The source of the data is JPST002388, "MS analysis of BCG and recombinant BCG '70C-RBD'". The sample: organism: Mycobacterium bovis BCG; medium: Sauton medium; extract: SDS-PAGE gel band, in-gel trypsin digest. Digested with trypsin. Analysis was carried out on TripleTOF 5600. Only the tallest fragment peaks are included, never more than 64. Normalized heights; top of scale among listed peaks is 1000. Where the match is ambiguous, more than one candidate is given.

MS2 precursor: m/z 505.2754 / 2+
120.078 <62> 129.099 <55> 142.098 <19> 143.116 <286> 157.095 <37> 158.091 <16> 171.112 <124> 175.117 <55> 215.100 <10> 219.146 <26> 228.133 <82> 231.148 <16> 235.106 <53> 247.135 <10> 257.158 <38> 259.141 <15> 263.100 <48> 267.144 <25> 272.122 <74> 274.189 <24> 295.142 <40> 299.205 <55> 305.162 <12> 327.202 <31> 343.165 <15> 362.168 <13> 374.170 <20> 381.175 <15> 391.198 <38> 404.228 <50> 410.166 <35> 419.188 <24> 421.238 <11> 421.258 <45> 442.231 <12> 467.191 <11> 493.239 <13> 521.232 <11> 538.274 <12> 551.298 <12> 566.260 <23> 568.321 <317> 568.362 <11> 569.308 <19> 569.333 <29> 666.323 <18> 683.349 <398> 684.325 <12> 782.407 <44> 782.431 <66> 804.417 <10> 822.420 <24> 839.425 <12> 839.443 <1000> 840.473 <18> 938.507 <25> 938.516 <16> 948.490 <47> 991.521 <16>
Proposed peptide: AVGVDFFVR (confident)
Chemical formula: C48H72N12O12; Calculated mass: 1008.5393 Da; Explained intensity: 81%; Cleavages seen: 8 of 8; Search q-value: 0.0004; Measured neutral mass: 1008.536 Da
Interpreted peaks:
143.116,a2
157.095,VG internal
158.091,y1-17
171.112,b2
175.117,y1
215.100,VD internal
228.133,b3
235.106,DF-28 internal
257.158,y2-17
263.100,DF internal
272.122,GVD internal
274.189,y2
295.142,FF internal
299.205,a4
327.202,b4
362.168,VDF internal
404.228,y3-17
419.188,GVDF internal
421.258,y3
442.231,b5
551.298,y4-17
568.321,y4
666.323,y5-17
683.349,y5
782.431,y6
822.420,y7-17
839.443,y7
938.507,y8